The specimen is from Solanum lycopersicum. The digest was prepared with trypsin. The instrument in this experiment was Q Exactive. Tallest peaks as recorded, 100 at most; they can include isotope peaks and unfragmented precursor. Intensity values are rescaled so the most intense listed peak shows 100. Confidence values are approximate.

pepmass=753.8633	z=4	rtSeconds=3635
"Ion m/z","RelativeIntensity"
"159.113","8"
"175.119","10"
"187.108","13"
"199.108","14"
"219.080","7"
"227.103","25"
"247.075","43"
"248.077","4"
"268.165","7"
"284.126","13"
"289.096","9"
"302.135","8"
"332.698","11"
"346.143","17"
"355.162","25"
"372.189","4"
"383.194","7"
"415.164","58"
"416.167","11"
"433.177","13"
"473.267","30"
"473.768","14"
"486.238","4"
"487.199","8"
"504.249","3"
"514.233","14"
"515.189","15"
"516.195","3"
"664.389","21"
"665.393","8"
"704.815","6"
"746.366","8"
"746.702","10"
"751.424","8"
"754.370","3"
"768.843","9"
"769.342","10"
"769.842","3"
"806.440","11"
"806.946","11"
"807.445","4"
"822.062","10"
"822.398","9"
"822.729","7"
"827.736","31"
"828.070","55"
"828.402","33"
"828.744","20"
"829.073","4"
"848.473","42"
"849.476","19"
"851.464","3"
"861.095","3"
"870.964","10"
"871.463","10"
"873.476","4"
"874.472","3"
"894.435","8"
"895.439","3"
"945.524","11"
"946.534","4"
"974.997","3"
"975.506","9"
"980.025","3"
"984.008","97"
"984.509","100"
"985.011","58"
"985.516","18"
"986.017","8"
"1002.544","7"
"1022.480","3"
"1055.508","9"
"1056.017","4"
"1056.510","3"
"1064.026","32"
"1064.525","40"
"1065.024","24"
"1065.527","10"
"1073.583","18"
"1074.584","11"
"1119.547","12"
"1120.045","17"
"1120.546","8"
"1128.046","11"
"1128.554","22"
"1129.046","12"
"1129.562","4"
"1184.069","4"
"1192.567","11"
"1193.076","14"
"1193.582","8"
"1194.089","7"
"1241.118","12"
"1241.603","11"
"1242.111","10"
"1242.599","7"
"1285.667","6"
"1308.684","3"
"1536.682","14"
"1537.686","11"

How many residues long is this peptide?
Its length is 28 residues.

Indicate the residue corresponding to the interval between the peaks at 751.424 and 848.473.
Gap: 97.049 | Match: proline (P) | Residue mass: 97.053

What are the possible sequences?
MDVSVPEQC(+57.02)PEEGRLPDAGPPSPAAHLR
P(correct): 0.99
Lower-ranked matches: none

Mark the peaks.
[(159.113, "internal-VS-CO"), (175.119, "y1"), (187.108, "internal-VS"), (199.108, "internal-PE-CO"), (219.080, "a2"), (227.103, "internal-PE"), (247.075, "b2"), (248.077, "b2 13C"), (284.126, "internal-PDA"), (289.096, "internal-QC(+57.02)"), (302.135, "internal-DVS"), (332.698, "y6++"), (346.143, "b3"), (355.162, "internal-PEQ"), (415.164, "b4-H2O"), (416.167, "b4-H2O 13C"), (433.177, "b4"), (473.267, "y9++"), (473.768, "y9++ 13C"), (514.233, "b5-H2O"), (515.189, "internal-PEQC(+57.02)"), (516.195, "internal-PEQC(+57.02) 13C"), (664.389, "y6"), (665.393, "y6 13C"), (751.424, "y7"), (806.440, "y16++"), (806.946, "y16++ 13C"), (807.445, "y16++ 13C2"), (827.736, "y23+++"), (828.070, "y23+++ 13C"), (828.402, "y23+++ 13C2"), (828.744, "y23+++ 13C3"), (848.473, "y8"), (849.476, "y8 13C"), (870.964, "y17++"), (871.463, "y17++ 13C"), (945.524, "y9"), (946.534, "y9 13C"), (974.997, "y19-H2O++"), (975.506, "y19-NH3++"), (984.008, "y19++"), (984.509, "y19++ 13C"), (985.011, "y19++ 13C2"), (985.516, "y19++ 13C3"), (1002.544, "y10"), (1055.508, "y20-NH3++"), (1056.017, "y20-NH3++ 13C"), (1056.510, "y20-NH3++ 13C2"), (1064.026, "y20++"), (1064.525, "y20++ 13C"), (1065.024, "y20++ 13C2"), (1065.527, "y20++ 13C3"), (1073.583, "y11"), (1074.584, "y11 13C"), (1119.547, "y21-NH3++"), (1120.045, "y21-NH3++ 13C"), (1120.546, "y21-NH3++ 13C2"), (1128.046, "y21++"), (1128.554, "y21++ 13C"), (1129.046, "y21++ 13C2"), (1184.069, "y22-NH3++"), (1192.567, "y22++"), (1193.076, "y22++ 13C"), (1193.582, "y22++ 13C2"), (1194.089, "y22++ 13C3"), (1241.118, "y23++"), (1285.667, "y13")]